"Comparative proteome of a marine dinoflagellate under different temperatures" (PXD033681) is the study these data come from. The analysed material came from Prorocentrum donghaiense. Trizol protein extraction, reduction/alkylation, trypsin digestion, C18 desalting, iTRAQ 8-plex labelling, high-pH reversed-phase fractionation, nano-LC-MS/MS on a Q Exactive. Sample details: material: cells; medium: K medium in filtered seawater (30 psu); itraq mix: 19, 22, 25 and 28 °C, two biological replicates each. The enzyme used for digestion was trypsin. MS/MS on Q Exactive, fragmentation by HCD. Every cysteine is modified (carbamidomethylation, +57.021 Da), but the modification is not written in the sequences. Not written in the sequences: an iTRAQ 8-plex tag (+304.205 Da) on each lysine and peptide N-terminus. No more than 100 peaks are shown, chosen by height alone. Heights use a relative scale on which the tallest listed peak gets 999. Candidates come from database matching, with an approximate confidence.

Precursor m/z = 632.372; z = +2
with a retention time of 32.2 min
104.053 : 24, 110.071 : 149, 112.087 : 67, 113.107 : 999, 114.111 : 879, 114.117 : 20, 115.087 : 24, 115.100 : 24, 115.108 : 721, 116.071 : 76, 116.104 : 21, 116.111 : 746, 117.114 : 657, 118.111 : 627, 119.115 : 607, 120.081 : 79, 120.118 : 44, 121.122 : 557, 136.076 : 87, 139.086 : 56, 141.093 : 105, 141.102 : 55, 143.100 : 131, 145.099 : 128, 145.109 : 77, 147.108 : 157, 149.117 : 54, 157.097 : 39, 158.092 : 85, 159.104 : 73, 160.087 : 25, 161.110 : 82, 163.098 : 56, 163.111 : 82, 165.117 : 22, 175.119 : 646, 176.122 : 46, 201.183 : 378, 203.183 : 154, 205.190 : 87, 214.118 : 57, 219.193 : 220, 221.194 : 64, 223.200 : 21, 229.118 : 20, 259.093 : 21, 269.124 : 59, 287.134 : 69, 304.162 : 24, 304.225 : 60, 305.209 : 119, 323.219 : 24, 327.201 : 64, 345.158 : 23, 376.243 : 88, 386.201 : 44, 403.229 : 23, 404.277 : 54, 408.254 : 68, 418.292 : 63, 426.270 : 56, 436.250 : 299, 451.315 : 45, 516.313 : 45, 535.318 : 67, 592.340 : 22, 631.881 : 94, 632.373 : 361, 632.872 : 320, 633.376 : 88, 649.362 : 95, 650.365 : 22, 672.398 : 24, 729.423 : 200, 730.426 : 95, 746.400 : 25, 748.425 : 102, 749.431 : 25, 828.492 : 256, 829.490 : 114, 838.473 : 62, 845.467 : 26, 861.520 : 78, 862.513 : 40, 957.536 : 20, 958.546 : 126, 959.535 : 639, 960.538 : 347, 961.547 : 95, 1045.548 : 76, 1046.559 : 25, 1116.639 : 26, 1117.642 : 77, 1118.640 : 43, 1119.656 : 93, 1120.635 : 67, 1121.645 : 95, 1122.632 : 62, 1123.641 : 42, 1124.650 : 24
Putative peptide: MVGGVLVER - very high, 99%
PTMs: only the fixed ones
Calculated mass: 1262.7323 Da
Bonds covered: 8 of 8
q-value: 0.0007
Source protein: Prefoldin subunit 2 (PCOR1329_LOCUS11201, A0ABN9QHX3)
Annotated peaks:
- y1, 175.119
- y2, 304.162
- y3, 403.229
- y4, 516.313
- y6, 672.398
- y7, 729.423
- y8, 828.492
- b1, 436.250
- b2, 535.318
- b3, 592.340
- b4, 649.362
- b5, 748.425
- b6, 861.520
- y1-17, 158.092
- y2-17, 287.134
- y3-17, 386.201
- a1, 408.254
- precursor^2+, 632.373
- int(VGG), 214.118
- int(GGVL), 327.201
- imm M, 104.053
- imm R-17, 112.087
- tag reporter, 113.107
- tag reporter, 114.111
- tag reporter, 114.117
- tag reporter, 115.108
- tag reporter, 116.104
- tag reporter, 116.111
- tag reporter, 117.114
- tag reporter, 118.111
- tag reporter, 119.115
- tag reporter, 120.118
- tag reporter, 121.122
- y1 iso1, 176.122
- precursor^2+ iso1, 632.872
- precursor^2+ iso2, 633.376
- b4 iso1, 650.365
- y7 iso1, 730.426
- b5 iso1, 749.431
- y8 iso1, 829.490